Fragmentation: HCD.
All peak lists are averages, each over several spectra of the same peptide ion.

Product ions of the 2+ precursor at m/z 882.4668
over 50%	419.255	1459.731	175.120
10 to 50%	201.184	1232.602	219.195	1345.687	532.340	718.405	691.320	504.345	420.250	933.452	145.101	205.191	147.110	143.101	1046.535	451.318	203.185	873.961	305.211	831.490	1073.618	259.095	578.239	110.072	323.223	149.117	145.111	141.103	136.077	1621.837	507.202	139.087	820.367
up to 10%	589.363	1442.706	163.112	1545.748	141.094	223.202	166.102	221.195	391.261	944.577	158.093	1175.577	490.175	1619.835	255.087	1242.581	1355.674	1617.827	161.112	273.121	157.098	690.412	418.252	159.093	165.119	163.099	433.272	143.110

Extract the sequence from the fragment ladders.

A neutral mass of 1762.919 Da follows from the precursor at m/z 882.4668 with charge 2+.

y ions read from the C-terminal end; the starting point is water plus a proton (19.018):
y1 175.120: +156.102 = R
y? 507.202: +332.082 = a stretch that the mass alone does not identify
y? 578.239: +71.037 = A
y? 691.320: +113.081 = L/I
y? 820.367: +129.047 = E
y? 933.452: +113.085 = L/I
y? 1046.535: +113.083 = L/I
y? 1175.577: +129.042 = E
y? 1232.602: +57.025 = G
y? 1345.687: +113.085 = L/I
Last y ion to whole peptide (MH+): 418.24 = N with the terminal +304.21

Reading the b ions from the N-terminus, with a proton (1.007) as the start:
b1 419.255: +418.248 = N with the terminal +304.21
b2 532.340: +113.085 = L/I
b3 589.363: +57.023 = G
b4 718.405: +129.042 = E
b5 831.490: +113.085 = L/I
b6 944.577: +113.087 = L/I
b7 1073.618: +129.041 = E

What the steps support is (itraq8)-NLGELLELA{332.082}R; they leave the rest open. Any L could be I.

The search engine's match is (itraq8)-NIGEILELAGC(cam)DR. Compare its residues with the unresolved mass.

- GC(cam)D: calculated 332.079, observed 332.082
Whole peptide: calculated 1762.919 Da, measured 1762.919.

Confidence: 0.99
Identified fragments:
mz,ion
158.09,y_1-NH3
175.12,y_1
273.12,y_2-NH3
305.21,cleaved tag
391.26,a_1
419.26,b_1
490.18,y_4-NH3
504.35,a_2
507.20,y_4
532.34,b_2
578.24,y_5
589.36,b_3
690.41,a_4
691.32,y_6
718.41,b_4
820.37,y_7
831.49,b_5
873.96,precursor-NH3++
933.45,y_8
944.58,b_6
1046.54,y_9
1073.62,b_7
1175.58,y_10
1232.60,y_11
1345.69,y_12